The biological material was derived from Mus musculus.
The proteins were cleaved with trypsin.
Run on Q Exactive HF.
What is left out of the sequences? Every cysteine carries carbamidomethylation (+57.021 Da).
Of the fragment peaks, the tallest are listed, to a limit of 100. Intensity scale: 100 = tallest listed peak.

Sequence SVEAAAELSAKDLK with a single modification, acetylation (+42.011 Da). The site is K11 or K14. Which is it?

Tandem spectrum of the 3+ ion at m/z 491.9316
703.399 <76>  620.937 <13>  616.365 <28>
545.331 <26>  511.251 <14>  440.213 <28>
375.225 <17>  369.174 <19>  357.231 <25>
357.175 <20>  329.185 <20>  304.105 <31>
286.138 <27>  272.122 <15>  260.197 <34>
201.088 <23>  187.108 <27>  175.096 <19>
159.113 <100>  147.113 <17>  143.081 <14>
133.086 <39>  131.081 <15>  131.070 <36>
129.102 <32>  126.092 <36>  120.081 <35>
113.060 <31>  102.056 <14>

Result: site K11, SVEAAAELSAK(+42.01)DLK. K11 fits y1 at 147.113, y2 at 260.197 and y3 at 375.225; the alternative, K14, fails to.

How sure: high
Marked peaks:
| m/z | ion |
|---|---|
| 159.11 | a2 |
| 703.40 | y6 |
| 126.09 | immonium K(ac)-NH3 |
| 260.20 | y2 |
| 129.10 | y1-H2O |
| 440.21 | b5-H2O |
| 616.37 | y5 |
| 286.14 | internal K(+42.01)D |
| 187.11 | b2 |
| 545.33 | y4 |
| 201.09 | internal EA |
| 329.19 | internal SAK(+42.01) |
| 357.18 | internal AK(+42.01)D |
| 369.17 | b4-H2O |
| 147.11 | y1 |
| 375.23 | y3 |
| 272.12 | internal EAA |
| 511.25 | b6-H2O |
| 102.06 | immonium E |
| 143.08 | internal AA |